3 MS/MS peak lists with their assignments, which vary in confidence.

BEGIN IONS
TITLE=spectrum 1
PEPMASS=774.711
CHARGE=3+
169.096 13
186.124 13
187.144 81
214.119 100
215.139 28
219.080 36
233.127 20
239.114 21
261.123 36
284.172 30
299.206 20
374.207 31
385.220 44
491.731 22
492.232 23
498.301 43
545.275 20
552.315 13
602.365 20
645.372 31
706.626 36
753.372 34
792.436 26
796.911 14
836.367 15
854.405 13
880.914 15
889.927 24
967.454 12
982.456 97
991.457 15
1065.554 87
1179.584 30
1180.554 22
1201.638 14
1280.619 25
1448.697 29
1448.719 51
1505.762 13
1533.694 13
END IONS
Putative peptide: GGVLAM[Oxidation]ANSGPATNGSQ[Deamidated]FFITHK (confidence 0.60); or GGVLAM[Oxidation]ANSGPATN[Deamidated]GSQFFITHK (confidence 0.40)
Localization is not certain.
Annotation (best match):
mz,ion
169.096,int PA
186.124,a(3)
187.144,int IT-CO
214.119,b(3)
215.139,int IT
219.080,int AM[Oxidation]
239.114,int TH
284.172,y(2)
385.220,y(3)
498.301,y(4)
545.275,b(6)
552.315,b(7)-CH4SO
645.372,y(5)
753.372,y(14)++
792.436,y(6)
880.914,y(17)-NH3++
1179.584,y(10)
1280.619,y(11)
1448.719,y(13)

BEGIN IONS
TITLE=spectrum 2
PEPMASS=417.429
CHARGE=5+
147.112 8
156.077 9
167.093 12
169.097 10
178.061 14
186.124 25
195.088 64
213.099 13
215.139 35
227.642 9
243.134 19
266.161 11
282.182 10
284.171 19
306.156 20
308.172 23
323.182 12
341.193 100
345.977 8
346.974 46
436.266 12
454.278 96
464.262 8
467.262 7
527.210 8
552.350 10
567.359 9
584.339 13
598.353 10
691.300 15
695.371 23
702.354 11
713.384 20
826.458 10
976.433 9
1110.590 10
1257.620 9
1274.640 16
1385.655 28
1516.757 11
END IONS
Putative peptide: IELK[Carbamidomethyl]GIDFKEDGNILGHK (confidence 0.20); or [Carbamidomethyl]-IELKGIDFKEDGNILGHK (confidence 0.10)
Localization is not certain.
Annotation (best match):
mz,ion
147.112,y(1)
167.093,int GH-CO
195.088,int GH
215.139,a(2)
227.642,y(4)++
243.134,b(2)
266.161,y(2)-H2O
284.171,y(2)
308.172,int LGH
323.182,y(3)-H2O
341.193,y(3)
436.266,y(4)-H2O
454.278,y(4)
567.359,y(5)
598.353,b(5)
826.458,b(7)
1110.590,y(10)
1516.757,b(13)

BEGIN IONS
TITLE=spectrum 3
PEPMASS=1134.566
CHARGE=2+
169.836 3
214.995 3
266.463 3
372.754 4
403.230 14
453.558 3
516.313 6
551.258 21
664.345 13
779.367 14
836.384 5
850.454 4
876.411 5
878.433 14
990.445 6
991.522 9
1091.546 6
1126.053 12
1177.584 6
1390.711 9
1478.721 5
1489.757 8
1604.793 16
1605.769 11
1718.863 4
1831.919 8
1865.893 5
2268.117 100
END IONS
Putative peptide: LGEHNIDVLE[Carbamidomethyl]GNEQFINAAK (confidence 0.70)
Annotation:
mz,ion
403.230,y(4)
516.313,y(5)
551.258,b(5)
664.345,b(6)
779.367,b(7)
878.433,b(8)
991.522,b(9)
1091.546,y(10)
1126.053,p-NH3++
1177.584,b(10)
1390.711,y(12)
1489.757,y(13)
1604.793,y(14)
1605.769,b(14)
1831.919,y(16)
1865.893,b(16)
2268.117,p

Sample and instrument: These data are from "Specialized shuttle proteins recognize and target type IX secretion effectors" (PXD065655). Species of origin: Flavobacterium johnsoniae. Proteins were digested with trypsin. Instrument: Q Exactive Plus. Fragments with a clear isotope pattern were recalculated as singly charged ions.